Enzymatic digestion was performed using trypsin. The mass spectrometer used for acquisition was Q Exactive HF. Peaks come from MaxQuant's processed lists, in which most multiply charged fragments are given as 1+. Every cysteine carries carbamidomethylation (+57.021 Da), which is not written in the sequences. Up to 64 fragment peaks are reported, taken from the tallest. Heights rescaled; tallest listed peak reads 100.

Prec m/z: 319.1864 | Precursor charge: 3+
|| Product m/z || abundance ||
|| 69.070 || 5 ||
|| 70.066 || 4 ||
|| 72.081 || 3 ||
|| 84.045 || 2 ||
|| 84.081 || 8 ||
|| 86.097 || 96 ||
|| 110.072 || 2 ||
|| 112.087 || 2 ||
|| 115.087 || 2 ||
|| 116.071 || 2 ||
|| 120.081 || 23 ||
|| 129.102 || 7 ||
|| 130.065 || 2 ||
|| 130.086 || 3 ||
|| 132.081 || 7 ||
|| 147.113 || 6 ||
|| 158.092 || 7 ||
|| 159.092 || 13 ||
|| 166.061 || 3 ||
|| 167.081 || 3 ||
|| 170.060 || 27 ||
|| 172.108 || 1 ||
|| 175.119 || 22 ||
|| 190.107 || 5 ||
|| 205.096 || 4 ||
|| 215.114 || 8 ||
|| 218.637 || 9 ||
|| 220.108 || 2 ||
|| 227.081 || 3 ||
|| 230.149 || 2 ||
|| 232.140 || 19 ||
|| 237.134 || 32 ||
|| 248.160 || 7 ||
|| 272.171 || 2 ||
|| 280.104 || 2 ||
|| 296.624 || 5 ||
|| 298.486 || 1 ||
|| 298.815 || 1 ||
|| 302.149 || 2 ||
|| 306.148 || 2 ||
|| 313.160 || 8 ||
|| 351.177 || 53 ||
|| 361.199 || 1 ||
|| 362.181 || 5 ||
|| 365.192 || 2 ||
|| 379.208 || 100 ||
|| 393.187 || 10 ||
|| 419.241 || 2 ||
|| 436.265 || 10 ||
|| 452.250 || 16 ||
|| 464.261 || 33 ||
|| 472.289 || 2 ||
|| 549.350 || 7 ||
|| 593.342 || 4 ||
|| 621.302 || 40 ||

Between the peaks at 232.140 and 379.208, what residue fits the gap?
A difference of 147.068 is observed; it matches phenylalanine (F), residue mass 147.068.

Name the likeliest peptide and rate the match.
#1 VHNLIFGR (very strong)

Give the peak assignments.
ion	m/z
y1	175.12
y2	232.14
y3	379.21
y3^2	190.11
b2	237.13
b3	351.18
b4	464.26
y1-NH3	158.09
y2-NH3	215.11
y3-H2O	361.20
y3-NH3	362.18
a4	436.27
internal FG	205.10
internal HNL	365.19
imm(V)	72.08
imm(L/I)	86.10
imm(H)	110.07
imm(R-NH3)	112.09
imm(F)	120.08

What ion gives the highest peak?
Ion: y3. m/z: 379.208. Corresponds to the last 3 residues (FGR), charge 1+.

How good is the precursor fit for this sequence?
We calculate m/z 319.1873, so the error is -2.7 ppm.